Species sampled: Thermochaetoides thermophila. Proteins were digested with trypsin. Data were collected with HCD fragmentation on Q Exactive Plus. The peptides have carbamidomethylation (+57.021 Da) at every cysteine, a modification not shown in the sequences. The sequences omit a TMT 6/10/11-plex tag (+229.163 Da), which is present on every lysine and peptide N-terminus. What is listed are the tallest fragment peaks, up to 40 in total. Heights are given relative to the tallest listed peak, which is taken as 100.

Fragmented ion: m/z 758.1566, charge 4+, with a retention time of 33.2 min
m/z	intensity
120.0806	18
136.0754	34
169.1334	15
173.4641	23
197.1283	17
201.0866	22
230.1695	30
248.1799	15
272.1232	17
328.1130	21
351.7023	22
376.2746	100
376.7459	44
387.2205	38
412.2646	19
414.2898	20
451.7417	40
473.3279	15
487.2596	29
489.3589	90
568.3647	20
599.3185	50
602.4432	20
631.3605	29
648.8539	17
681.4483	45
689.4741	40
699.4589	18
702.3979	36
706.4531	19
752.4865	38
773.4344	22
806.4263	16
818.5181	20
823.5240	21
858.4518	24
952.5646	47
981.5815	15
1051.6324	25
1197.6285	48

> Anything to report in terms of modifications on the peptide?
The answer is no.

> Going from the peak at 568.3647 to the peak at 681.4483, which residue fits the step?
Here the gap is 113.0836, a match for leucine or isoleucine (L/I) with its residue mass of 113.0841.

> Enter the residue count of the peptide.
24 amino acid residues.

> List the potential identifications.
{"ALPGLAAEVQANDPDDIEYESLLK": "very high"}

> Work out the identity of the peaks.
- Y immonium, 136.0754
- internal AE, 201.0866
- cleaved tag, 230.1695
- internal AAE, 272.1232
- internal DPD, 328.1130
- y1, 376.2746
- b2, 414.2898
- y2, 489.3589
- b4, 568.3647
- y3, 602.4432
- b5, 681.4483
- y4, 689.4741
- b6, 752.4865
- y5, 818.5181
- b7, 823.5240
- b8, 952.5646
- y6, 981.5815
- b9, 1051.6324

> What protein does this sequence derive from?
Cofilin (CTHT_0006070, G0RYB2, Chaetomium thermophilum), residues 123 to 146.